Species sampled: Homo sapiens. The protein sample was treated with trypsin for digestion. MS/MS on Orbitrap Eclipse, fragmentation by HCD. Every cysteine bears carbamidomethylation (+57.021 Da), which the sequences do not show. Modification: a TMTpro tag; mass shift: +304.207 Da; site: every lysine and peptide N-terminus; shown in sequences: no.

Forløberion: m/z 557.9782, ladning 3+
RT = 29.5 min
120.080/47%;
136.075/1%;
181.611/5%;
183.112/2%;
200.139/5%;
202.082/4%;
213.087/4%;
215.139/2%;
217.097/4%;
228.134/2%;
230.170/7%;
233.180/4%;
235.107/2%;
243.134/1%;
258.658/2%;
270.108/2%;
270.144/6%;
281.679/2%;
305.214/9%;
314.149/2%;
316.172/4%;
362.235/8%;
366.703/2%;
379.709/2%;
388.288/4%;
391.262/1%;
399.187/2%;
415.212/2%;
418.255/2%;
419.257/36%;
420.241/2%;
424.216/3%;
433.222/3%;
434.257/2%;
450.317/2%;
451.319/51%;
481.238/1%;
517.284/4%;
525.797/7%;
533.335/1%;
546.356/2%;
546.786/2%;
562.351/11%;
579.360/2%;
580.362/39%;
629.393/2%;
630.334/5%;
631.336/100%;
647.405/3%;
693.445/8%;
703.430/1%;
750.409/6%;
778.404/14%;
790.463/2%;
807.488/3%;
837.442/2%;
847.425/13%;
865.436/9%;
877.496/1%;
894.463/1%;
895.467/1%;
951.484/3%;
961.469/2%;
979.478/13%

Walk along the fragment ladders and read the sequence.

Charge 3+ and m/z 557.9782 put the neutral mass of the precursor at 1670.913 Da.

The y series goes from the C-terminus, and its starting value is water plus a proton (19.018):
y1 451.319: +432.301 = K(+304.21)
y2 580.362: +129.043 = E
y3 693.445: +113.083 = L/I
y4 807.488: +114.043 = N
Interval from the last y ion to the full peptide (MH+): 864.43 = a stretch that the mass alone does not identify

b-ion ladder, read starting at the N-terminus, from a single proton (1.007):
b1 362.235: +361.228 = G with the terminal +304.21
b2 419.257: +57.022 = G
b4 631.336: +212.079 = possibly D + P
b5 778.404: +147.068 = F
b6 865.436: +87.032 = S
b7 979.478: +114.042 = N
Step from the last b ion to MH+ less water: 674.43 = a stretch that the mass alone does not identify

Reading, N- to C-terminus: GG[gap 212.079]FSNLEK (unresolved stretches are given as masses). Leu and Ile weigh the same, so both are written L.

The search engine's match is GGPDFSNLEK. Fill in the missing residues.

PD weighs 212.080, for the gap of 212.079.
The peptide's calculated mass is 1670.912 Da.

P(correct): 99%
Peak annotations: [(120.080, "imm. F"), (200.139, "int. NL-CO"), (202.082, "int. SN"), (213.087, "int. PD"), (215.139, "int. LE-CO"), (217.097, "int. FS-H2O"), (228.134, "int. NL"), (235.107, "int. FS"), (243.134, "int. LE"), (270.108, "int. GPD"), (281.679, "y2-H2O(2+)"), (305.214, "whole tag"), (362.235, "b1"), (391.262, "a2"), (419.257, "b2"), (451.319, "y1"), (562.351, "y2-H2O"), (580.362, "y2"), (631.336, "b4"), (693.445, "y3"), (750.409, "a5"), (778.404, "b5"), (790.463, "y4-NH3"), (807.488, "y4"), (837.442, "a6"), (847.425, "b6-H2O"), (865.436, "b6"), (877.496, "y5-NH3"), (951.484, "a7"), (961.469, "b7-H2O"), (979.478, "b7")]